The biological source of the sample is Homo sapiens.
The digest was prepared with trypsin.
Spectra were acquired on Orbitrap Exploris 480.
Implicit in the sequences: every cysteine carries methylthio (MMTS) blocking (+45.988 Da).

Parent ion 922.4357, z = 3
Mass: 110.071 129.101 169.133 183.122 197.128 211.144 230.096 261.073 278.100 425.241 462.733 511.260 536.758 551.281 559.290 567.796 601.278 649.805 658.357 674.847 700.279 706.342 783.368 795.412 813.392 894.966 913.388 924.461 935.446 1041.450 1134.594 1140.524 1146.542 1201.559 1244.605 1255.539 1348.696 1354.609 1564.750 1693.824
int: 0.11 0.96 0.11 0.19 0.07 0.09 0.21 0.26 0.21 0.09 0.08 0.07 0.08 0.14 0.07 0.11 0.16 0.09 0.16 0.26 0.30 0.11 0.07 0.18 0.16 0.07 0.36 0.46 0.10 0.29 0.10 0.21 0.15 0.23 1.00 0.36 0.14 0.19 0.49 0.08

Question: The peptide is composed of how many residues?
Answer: Length: 23 residues.

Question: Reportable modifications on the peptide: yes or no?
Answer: No, there is none to report.

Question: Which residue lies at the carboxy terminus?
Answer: It is lysine (K).

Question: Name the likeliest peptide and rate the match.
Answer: CKPVNTFVHEPLVDVQNVCFQEK
How sure: secure

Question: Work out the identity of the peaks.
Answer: immonium H = 110.071, y1-H2O = 129.101, int(PV-CO) = 169.133, int(PV) = 197.128, int(PL) = 211.144, b2-NH3 = 261.073, b2 = 278.100, int(PLVD) = 425.241, b9^2 = 536.758, y4 = 551.281, int(PVNTF) = 559.290, b10^2 = 601.278, b11^2 = 649.805, int(PVNTFV) = 658.357, y5 = 700.279, b12^2 = 706.342, b14^2 = 813.392, y7 = 913.388, b8 = 935.446, y8 = 1041.450, y9 = 1140.524, y19^2 = 1146.542, b10 = 1201.559, y21^2 = 1244.605, y10 = 1255.539, y11 = 1354.609, y13 = 1564.750

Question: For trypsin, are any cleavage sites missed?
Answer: There are none.

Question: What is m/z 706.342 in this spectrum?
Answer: You are looking at b12^2 at m/z 706.342, which corresponds to the first 12 residues (CKPVNTFVHEPL), charge 2+.